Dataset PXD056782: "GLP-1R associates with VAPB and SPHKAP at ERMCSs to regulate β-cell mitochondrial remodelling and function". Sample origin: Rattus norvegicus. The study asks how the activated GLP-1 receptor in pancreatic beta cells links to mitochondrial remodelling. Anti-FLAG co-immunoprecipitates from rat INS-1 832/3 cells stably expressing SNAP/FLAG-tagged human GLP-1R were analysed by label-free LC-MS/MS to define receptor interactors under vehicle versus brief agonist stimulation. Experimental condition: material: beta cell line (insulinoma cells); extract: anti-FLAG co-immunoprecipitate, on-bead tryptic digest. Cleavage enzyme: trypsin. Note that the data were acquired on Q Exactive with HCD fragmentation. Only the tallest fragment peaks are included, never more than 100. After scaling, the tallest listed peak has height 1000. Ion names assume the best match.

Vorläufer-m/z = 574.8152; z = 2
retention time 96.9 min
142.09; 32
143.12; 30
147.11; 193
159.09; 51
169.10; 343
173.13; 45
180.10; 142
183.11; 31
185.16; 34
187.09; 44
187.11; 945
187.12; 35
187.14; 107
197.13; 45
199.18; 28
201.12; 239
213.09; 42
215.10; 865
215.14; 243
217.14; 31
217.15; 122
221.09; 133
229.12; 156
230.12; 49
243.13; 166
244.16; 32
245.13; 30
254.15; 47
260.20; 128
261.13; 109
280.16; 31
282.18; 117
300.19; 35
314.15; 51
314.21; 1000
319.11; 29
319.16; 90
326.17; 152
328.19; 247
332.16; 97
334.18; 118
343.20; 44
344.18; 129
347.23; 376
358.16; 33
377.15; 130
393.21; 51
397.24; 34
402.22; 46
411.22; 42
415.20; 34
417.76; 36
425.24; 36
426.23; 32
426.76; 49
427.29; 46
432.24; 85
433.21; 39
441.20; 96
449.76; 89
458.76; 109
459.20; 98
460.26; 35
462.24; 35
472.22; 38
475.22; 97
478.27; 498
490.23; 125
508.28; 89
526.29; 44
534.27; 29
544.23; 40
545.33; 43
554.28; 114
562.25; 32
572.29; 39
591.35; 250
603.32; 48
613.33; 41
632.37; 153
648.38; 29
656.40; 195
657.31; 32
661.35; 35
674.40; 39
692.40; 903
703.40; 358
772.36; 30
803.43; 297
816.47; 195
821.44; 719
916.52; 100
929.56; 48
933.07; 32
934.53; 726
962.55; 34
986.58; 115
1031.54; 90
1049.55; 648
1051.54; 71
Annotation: 147.11: y1 +K, 260.20: y2 +L, 347.23: y3 +S, 478.27: y4 +M, 591.35: y5 +L, 692.40: y6 +T, 821.44: y7 +E, 411.22: y7++, 934.53: y8 +L, 1049.55: y9 +D, 215.10: b2 +VD, 328.19: b3 +L, 460.26: y4-H2O, 803.43: y7-H2O, 402.22: y7-H2O++, 916.52: y8-H2O, 458.76: y8-H2O++, 1031.54: y9-H2O, 187.11: a2, 300.19: a3, 173.13: int(SL-CO), 183.11: int(SL-H2O), 187.14: int(TL-CO), 197.13: int(TL-H2O), 201.12: int(SL), 215.14: int(TL), 217.14: int(LM-CO), 229.12: int(DL), 243.13: int(LE), 245.13: int(LM), 314.15: int(LMS-H2O), 326.17: int(LET-H2O), 332.16: int(LMS), 344.18: int(LET), 358.16: int(DLE), 433.21: int(TLMS), 459.20: int(DLET), 475.22: int(ETLM)
Peptide call: VDLETLMSLK (0.99)
Formula: C50H89N11O17S; Calculated mass: 1147.6159 Da; Precursor error: -0.0 ppm; Share of listed intensity explained: 62%; Bonds covered: 9 of 9; Taxon: Rattus norvegicus; Observed mass: 1147.616 Da